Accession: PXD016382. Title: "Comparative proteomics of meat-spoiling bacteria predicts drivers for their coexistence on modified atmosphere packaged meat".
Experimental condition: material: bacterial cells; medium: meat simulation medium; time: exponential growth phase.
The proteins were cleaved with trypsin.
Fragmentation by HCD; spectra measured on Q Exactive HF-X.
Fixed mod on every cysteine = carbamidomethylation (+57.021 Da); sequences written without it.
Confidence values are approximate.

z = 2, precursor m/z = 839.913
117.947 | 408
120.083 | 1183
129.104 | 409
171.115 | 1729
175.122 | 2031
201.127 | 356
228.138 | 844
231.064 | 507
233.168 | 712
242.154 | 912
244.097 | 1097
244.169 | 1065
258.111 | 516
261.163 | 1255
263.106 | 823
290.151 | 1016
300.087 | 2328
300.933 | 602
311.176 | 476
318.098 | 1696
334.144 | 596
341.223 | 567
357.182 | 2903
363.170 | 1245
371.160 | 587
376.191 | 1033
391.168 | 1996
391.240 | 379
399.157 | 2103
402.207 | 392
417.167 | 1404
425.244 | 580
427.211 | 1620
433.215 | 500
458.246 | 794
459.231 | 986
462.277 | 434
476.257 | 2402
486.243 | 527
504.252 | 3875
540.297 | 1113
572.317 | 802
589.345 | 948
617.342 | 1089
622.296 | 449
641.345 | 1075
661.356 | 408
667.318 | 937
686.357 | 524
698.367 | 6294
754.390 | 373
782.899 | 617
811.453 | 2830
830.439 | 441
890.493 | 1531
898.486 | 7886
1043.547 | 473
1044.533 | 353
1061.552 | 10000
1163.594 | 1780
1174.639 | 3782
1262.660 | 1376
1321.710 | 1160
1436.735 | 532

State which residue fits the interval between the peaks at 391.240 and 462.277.
A difference of 71.037 is observed; it matches alanine (A), residue mass 71.037.

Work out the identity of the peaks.
244.169 y2 +PK, 391.240 y3 +F, 462.277 y4 +A, 890.493 y8, 1163.594 y11 +TGD, 1262.660 y12 +V, 231.064 b2 +DD, 318.098 b3 +S, 417.167 b4 +V, 129.104 y1-H2O, 1044.533 y10-H2O, 300.087 b3-H2O, 399.157 b4-H2O, 120.083 F immonium

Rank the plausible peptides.
DDSVVTGDPMSIAFPK (confidence 99%)

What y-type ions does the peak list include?
y2, y3, y4, y8, y11 and y12.

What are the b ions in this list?
b2, b3 and b4.

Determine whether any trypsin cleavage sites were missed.
Zero missed sites.